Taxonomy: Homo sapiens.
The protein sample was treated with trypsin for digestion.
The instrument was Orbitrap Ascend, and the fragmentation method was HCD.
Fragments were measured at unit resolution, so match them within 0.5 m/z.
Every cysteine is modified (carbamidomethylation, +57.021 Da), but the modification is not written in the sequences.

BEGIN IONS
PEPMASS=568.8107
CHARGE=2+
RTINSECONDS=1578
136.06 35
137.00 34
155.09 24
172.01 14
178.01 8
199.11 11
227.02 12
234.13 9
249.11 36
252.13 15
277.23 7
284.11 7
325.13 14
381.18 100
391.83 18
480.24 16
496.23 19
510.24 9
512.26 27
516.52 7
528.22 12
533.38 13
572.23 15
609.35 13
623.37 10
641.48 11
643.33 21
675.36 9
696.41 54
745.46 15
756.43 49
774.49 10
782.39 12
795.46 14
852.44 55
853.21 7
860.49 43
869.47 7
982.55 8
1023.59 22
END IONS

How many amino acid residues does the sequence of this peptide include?
9 residues long.

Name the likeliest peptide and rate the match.
LYDK[Label:13C(6)15N(2)]IDPEK[Label:13C(6)15N(2)]
Posterior probability: 0.99

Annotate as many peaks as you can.
Y immonium 136.06; y1+ 155.09; a2+ 249.11; b2+ 277.23; y2+ 284.11; y3+ 381.18; y4+ 496.23; b4-H2O+ 510.24; y8++ 512.26; b4+ 528.22; y5+ 609.35; b5-H2O+ 623.37; b5+ 641.48; y6+ 745.46; b6+ 756.43; y7+ 860.49; b8+ 982.55; y8+ 1023.59